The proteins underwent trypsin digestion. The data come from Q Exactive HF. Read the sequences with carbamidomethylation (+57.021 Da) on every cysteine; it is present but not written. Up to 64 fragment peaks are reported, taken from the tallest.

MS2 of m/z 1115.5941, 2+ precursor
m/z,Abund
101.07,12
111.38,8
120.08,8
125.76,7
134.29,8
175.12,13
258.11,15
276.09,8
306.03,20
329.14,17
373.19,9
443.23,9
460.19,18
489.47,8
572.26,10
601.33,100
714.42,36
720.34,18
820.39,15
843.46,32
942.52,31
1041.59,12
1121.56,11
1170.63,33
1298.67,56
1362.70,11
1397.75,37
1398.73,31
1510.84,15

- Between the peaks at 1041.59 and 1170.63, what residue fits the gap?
  The interval measures 129.04 and matches glutamate (E), residue mass 129.04.

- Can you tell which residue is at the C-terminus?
  Arginine [R].

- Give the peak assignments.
  175.12 [y1 +R], 601.33 [y5], 714.42 [y6 +L], 843.46 [y7 +E], 942.52 [y8 +V], 1041.59 [y9 +V], 1170.63 [y10 +E], 1298.67 [y11 +Q], 1397.75 [y12 +V], 1510.84 [y13 +L], 373.19 [b3 +IMQ], 720.34 [b6 +EAF], 258.11 [int(QE)], 329.14 [int(QEA)], 460.19 [int(MQEA)], 101.07 [immonium Q], 120.08 [immonium F]

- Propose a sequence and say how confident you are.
  1. IMQEAFLVQEVVELPVTER	high

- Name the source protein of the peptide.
  TBC1 domain family member 10A (TBC1D10A, Q9BXI6), residues 341 to 359.

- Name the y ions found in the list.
  y1, y5, y6, y7, y8, y9, y10, y11, y12 and y13.

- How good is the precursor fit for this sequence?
  Calculated m/z: 1115.5930; error: +1.0 ppm.

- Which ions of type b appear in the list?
  b3 and b6.